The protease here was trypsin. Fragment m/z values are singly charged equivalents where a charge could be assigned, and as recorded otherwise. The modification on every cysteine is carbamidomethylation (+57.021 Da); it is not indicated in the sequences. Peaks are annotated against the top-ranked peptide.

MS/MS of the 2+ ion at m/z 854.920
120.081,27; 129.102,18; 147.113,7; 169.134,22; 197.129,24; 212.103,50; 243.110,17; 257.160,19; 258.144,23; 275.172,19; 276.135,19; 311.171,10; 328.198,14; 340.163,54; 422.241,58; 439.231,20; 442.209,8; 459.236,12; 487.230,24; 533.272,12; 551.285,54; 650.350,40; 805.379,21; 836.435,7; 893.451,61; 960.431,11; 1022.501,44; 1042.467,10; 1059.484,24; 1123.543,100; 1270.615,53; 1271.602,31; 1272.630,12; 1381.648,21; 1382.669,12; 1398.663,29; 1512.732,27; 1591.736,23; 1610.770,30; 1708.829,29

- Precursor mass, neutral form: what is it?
  It is 1707.825 Da, since (m/z − 1.00728) × 2 gives that value.

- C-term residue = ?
  K = lysine.

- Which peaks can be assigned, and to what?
  m/z 147.11: y1
m/z 275.17: y2
m/z 422.24: y3
m/z 551.29: y4
m/z 650.35: y5
m/z 836.44: y6
m/z 893.45: y7
m/z 1022.50: y8
m/z 1123.54: y9
m/z 1270.62: y10
m/z 1398.66: y11
m/z 1512.73: y12
m/z 805.38: y13++
m/z 197.13: b2
m/z 311.17: b3
m/z 439.23: b4
m/z 1059.48: b9
m/z 129.10: y1-H2O
m/z 257.16: y2-H2O
m/z 258.14: y2-NH3
m/z 533.27: y4-H2O
m/z 1381.65: y11-NH3
m/z 1591.74: y13-H2O
m/z 1042.47: b9-NH3
m/z 169.13: a2
m/z 1708.83: p
m/z 212.10: int PN
m/z 243.11: int NQ
m/z 276.14: int QF
m/z 340.16: int PNQ
m/z 487.23: int PNQF
m/z 120.08: Imm-F

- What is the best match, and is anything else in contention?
  VPNQFTEGWVEFQK - 0.99

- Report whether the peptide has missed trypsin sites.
  There are none.